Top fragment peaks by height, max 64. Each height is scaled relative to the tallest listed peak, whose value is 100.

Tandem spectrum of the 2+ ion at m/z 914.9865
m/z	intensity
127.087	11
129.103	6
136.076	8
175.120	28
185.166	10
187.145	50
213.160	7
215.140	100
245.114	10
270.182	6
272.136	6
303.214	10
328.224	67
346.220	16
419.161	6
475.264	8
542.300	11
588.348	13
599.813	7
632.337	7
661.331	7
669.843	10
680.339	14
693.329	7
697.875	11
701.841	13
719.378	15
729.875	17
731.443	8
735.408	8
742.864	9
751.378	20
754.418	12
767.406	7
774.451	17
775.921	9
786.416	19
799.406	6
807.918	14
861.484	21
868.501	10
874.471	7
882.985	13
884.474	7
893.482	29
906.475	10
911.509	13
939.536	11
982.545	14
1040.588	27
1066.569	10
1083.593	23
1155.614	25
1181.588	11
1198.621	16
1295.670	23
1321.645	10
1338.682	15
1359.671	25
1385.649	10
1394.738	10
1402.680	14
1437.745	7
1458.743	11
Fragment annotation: {"y1 +R": 175.120, "y2 +K": 303.214, "y6": 731.443, "y7 +H": 868.501, "y8 +A": 939.536, "y9 +T": 1040.588, "y10 +D": 1155.614, "y12 +GM[+15.9949]": 1359.671, "y12²⁺": 680.339, "y13 +V": 1458.743, "y13²⁺": 729.875, "y14²⁺ +I": 786.416, "y12-CH4SO": 1295.670, "y13-CH4SO": 1394.738, "y13-CH4SO²⁺": 697.875, "y14-CH4SO²⁺": 754.418, "prec-CH4SO²⁺": 882.985, "prec-NH3²⁺": 906.475, "IVG internal": 270.182, "VGM[+15.9949]D internal": 419.161}
Possible sequences:
#1 [+57.0215]-TVIVGM[+15.9949]DTAHSVLEKR: fair

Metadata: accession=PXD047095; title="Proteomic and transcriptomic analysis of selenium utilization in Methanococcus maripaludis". The sample originates from Methanococcus maripaludis. The proteins underwent trypsin digestion. Mass spectrometer: Q Exactive. Fragmentation method: HCD.